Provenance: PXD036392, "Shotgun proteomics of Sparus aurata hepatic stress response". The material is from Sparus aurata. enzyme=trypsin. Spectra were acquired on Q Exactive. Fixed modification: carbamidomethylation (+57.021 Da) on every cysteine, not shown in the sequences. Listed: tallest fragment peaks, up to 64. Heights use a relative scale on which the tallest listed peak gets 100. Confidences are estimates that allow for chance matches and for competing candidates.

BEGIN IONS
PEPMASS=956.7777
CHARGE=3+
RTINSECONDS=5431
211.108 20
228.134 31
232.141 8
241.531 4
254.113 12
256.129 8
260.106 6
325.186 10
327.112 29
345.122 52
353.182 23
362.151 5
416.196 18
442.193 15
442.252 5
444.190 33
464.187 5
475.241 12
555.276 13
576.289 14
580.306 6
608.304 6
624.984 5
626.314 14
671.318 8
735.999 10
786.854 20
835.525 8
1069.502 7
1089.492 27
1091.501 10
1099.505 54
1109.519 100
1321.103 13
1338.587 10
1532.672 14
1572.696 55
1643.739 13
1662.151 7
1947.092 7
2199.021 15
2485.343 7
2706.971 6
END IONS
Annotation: 232.141 -> y2 +GR; 475.241 -> y4 +GW; 576.289 -> y5 +T; 1109.519 -> y9; 1338.587 -> y11 +ND; 1572.696 -> y13 +PH; 786.854 -> y13 2+; 1643.739 -> y14 +A; 1099.505 -> y20 2+; 1321.103 -> y24 2+; 228.134 -> b2 +VQ; 325.186 -> b3 +P; 671.318 -> b6 +SCV; 1091.501 -> y9-H2O; 211.108 -> b2-NH3; 256.129 -> int. PAS; 260.106 -> int. CV; 327.112 -> int. PSC-H2O; 345.122 -> int. PSC; 442.193 -> int. PASGE; 444.190 -> int. PSCV; 464.187 -> int. PHND; 555.276 -> int. PASGEI
Best candidate: VQPSCVPASGEIAPHNDPCYITGWGR
How sure: high, 90%
Mods: only the fixed ones | Elemental formula: C124H186N36O39S2 | Calculated monoisotopic mass: 2867.3119 Da | Mass error: -0.2 ppm | Share of listed intensity explained: 72% | Backbone bonds with an ion: 10 of 25 | Source protein: Proproteinase E-like (LOC115591486, A0A671WL09)